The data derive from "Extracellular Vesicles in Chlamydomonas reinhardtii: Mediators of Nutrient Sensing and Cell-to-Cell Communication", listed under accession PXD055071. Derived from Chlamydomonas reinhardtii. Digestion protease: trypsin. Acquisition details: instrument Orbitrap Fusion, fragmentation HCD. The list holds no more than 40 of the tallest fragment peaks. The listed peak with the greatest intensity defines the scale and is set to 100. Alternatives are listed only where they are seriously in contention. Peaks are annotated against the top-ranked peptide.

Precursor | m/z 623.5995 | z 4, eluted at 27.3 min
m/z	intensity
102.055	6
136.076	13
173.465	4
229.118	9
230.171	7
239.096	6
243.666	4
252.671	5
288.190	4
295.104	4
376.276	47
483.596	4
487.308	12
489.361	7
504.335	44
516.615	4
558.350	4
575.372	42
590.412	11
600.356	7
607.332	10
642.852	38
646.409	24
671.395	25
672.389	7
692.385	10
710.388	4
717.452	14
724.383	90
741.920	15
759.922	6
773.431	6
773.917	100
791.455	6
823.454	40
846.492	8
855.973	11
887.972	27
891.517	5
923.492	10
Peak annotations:
- 376.276: y1 +K[+229.1629]
- 504.335: y2 +Q
- 252.671: y2^2+
- 575.372: y3 +A
- 288.190: y3^2+
- 646.409: y4 +A
- 717.452: y5 +A
- 846.492: y6 +E
- 607.332: b9^2+
- 642.852: b10^2+ +A
- 724.383: b11^2+ +Y
- 773.917: b12^2+ +V
- 823.454: b13^2+ +V
- 887.972: b14^2+ +E
- 923.492: b15^2+ +A
- 487.308: y2-NH3
- 558.350: y3-NH3
- 229.118: internal-VE
- 102.055: imm(E)
- 136.076: imm(Y)
- 230.171: cleaved tag
Leading candidate: [+229.1629]-AAQLRPEM[+15.9949]AAYVVEAAAQK[+229.1629]
Match probability: 0.99
Runners-up: none
Modifications: a TMT 6/10/11-plex tag on the N-terminus, oxidation on M8 and a TMT 6/10/11-plex tag on K19; Elemental formula: C104[13C]8H185N27[15N]2O32S; Matched intensity: 79%